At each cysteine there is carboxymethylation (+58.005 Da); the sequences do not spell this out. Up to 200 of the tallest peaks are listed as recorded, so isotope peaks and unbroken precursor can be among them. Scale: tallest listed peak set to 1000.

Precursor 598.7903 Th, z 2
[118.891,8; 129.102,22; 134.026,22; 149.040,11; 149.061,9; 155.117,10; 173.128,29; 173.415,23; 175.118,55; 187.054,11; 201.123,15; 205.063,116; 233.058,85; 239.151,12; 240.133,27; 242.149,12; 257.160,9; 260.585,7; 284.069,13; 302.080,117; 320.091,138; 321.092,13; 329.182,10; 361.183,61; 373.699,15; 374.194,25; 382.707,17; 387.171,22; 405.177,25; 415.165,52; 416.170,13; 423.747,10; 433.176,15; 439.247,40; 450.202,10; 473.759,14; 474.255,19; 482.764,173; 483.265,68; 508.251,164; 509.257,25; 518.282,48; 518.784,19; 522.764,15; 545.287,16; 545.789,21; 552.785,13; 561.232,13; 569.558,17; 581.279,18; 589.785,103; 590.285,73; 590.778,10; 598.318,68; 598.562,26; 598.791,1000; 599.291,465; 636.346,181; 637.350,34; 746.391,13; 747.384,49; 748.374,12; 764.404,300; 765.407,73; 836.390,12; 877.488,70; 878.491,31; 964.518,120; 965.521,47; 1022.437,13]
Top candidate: CASLQKFGER
P(correct): 0.50
Alternative assignments: CASIQKFGER (confidence 0.50)
These differ only by I and L, which have the same mass.
Peaks accounted for (first sequence):
  134.026 a1
  173.128 int SL-CO
  175.118 y1
  201.123 int SL
  205.063 a2
  233.058 b2
  242.149 int LQ
  257.160 int QK
  302.080 b3-H2O
  320.091 b3
  321.092 b3 13C
  329.182 int SLQ
  361.183 y3
  373.699 y6-H2O++
  374.194 y6-NH3++
  382.707 y6++
  405.177 a4
  415.165 b4-H2O
  416.170 b4-H2O 13C
  433.176 b4
  439.247 y7++
  473.759 y8-H2O++
  474.255 y8-NH3++
  482.764 y8++
  483.265 y8++ 13C
  508.251 y4
  509.257 y4 13C
  518.282 y9++
  518.784 y9++ 13C
  561.232 b5
  589.785 p-H2O++
  590.285 p-H2O++ 13C
  598.791 p++
  599.291 p++ 13C
  636.346 y5
  637.350 y5 13C
  746.391 y6-H2O
  747.384 y6-NH3
  764.404 y6
  765.407 y6 13C
  836.390 b7
  877.488 y7
  878.491 y7 13C
  964.518 y8
  965.521 y8 13C

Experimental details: The sample material stems from Homo sapiens. Protease: trypsin. The instrument was Orbitrap Fusion.